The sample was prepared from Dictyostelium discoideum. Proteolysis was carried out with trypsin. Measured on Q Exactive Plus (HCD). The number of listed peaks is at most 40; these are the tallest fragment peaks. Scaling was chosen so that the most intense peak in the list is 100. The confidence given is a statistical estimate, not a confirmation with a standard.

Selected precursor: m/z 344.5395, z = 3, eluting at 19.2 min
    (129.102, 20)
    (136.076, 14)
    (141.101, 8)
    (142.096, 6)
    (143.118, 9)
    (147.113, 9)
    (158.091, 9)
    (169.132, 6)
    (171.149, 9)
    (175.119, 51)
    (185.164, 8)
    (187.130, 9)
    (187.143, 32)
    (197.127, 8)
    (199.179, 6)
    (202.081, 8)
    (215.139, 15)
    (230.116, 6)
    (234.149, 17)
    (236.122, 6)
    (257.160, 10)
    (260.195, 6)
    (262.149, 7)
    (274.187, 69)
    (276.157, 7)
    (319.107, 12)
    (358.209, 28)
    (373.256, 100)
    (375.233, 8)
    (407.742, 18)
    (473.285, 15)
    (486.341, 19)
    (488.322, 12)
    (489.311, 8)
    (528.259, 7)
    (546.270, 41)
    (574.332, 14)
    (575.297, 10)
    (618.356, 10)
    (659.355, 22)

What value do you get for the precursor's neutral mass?
Applying (m/z − 1.00728) × 3 yields 1030.597 Da.

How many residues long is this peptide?
9 residues.

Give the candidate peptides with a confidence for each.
{"KVC[Carbamidomethyl]TGLVVR": 0.99}

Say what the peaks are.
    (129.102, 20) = n/a
    (136.076, 14) = n/a
    (141.101, 8) = n/a
    (142.096, 6) = n/a
    (143.118, 9) = n/a
    (147.113, 9) = n/a
    (158.091, 9) = y1-NH3
    (169.132, 6) = n/a
    (171.149, 9) = n/a
    (175.119, 51) = y1
    (185.164, 8) = n/a
    (187.130, 9) = y3²⁺
    (187.143, 32) = n/a
    (197.127, 8) = n/a
    (199.179, 6) = n/a
    (202.081, 8) = n/a
    (215.139, 15) = n/a
    (230.116, 6) = n/a
    (234.149, 17) = n/a
    (236.122, 6) = b4-H2O²⁺
    (257.160, 10) = y2-NH3
    (260.195, 6) = n/a
    (262.149, 7) = n/a
    (274.187, 69) = y2
    (276.157, 7) = n/a
    (319.107, 12) = int(C[Carbamidomethyl]TG)
    (358.209, 28) = n/a
    (373.256, 100) = y3
    (375.233, 8) = n/a
    (407.742, 18) = n/a
    (473.285, 15) = n/a
    (486.341, 19) = y4
    (488.322, 12) = n/a
    (489.311, 8) = n/a
    (528.259, 7) = b5-H2O
    (546.270, 41) = b5
    (574.332, 14) = n/a
    (575.297, 10) = n/a
    (618.356, 10) = n/a
    (659.355, 22) = b6

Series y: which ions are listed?
y1, y2, y3 and y4.

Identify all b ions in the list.
b5 and b6.

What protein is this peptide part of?
Large ribosomal subunit protein uL14 (rpl23, Q54G86), residues 72 to 80.